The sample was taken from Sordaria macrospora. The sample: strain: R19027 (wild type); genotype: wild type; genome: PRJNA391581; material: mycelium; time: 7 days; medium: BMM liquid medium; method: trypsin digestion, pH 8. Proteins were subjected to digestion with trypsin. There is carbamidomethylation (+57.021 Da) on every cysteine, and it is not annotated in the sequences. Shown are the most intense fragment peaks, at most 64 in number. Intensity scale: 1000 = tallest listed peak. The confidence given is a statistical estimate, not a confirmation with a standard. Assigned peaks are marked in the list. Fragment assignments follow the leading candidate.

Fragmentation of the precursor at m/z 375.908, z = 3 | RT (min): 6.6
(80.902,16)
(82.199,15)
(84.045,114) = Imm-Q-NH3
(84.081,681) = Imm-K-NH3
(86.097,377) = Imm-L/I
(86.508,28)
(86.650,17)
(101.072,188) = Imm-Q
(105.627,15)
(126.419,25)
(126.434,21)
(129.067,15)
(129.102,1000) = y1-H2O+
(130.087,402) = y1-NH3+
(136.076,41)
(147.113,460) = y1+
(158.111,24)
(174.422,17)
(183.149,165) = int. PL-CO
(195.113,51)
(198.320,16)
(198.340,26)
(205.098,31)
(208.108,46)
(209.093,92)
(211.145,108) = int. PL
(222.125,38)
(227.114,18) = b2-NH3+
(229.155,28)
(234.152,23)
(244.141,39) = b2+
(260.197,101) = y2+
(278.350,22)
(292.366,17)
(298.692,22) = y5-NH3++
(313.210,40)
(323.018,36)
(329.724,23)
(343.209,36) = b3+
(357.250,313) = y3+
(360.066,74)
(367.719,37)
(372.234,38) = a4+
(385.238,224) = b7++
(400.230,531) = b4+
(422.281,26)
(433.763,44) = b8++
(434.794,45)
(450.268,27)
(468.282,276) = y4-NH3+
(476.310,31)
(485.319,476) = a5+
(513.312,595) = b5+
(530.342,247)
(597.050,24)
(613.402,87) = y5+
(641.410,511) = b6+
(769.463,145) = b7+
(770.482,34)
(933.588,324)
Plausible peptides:
1) RSVGLKQPLK: 99%
Modifications: none
Share of listed intensity explained: 81%
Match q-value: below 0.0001
Protein's organism: Sordaria macrospora
Order not fixed by the main ion series: R1-S2